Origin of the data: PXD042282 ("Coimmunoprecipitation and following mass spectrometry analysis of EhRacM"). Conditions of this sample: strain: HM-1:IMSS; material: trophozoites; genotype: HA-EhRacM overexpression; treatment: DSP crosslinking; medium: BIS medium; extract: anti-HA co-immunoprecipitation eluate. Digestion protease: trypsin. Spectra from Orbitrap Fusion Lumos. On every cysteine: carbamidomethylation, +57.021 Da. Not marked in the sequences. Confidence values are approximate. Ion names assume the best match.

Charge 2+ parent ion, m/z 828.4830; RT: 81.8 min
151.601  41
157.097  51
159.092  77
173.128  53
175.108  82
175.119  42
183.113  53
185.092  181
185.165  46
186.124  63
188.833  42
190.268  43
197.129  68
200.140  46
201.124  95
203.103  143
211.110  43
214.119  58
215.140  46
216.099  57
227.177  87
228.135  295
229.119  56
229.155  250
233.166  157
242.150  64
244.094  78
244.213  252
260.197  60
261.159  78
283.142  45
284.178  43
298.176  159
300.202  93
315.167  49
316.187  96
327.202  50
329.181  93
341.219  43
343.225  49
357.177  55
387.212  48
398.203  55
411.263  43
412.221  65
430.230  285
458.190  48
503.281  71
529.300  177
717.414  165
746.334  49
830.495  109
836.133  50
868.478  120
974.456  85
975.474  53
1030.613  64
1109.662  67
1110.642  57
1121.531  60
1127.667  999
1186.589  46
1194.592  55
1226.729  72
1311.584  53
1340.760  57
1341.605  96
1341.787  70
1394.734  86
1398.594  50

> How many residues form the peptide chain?
Length: 15 residues.

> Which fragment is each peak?
173.128 -> SI-CO internal; 175.108 -> a2+; 183.113 -> SI-H2O internal; 185.092 -> b2-H2O+; 186.124 -> NV-CO internal; 197.129 -> VP internal; 200.140 -> IN-CO internal; 201.124 -> SI internal; 203.103 -> b2+; 214.119 -> NV internal; 215.140 -> TI internal; 216.099 -> NE-CO internal; 227.177 -> IL internal; 228.135 -> IN internal; 244.094 -> NE internal; 260.197 -> y2+; 298.176 -> b3-H2O+; 316.187 -> b3+; 327.202 -> INV internal; 329.181 -> TIN internal; 357.177 -> LNE internal; 398.203 -> NVPS internal; 411.263 -> PSIL internal; 412.221 -> b4-H2O+; 430.230 -> b4+; 503.281 -> y4+; 529.300 -> b5+; 717.414 -> y6+; 830.495 -> y7+; 1030.613 -> y9+; 1109.662 -> y10-H2O+; 1110.642 -> y10-NH3+; 1127.667 -> y10+; 1226.729 -> y11+

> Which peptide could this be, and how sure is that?
* TTINVPSILTLNELK, almost certain, 99%

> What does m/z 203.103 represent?
The ion b2+ accounts for m/z 203.103: the first 2 residues (TT), charge 1+.

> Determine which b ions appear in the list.
b2, b3, b4 and b5.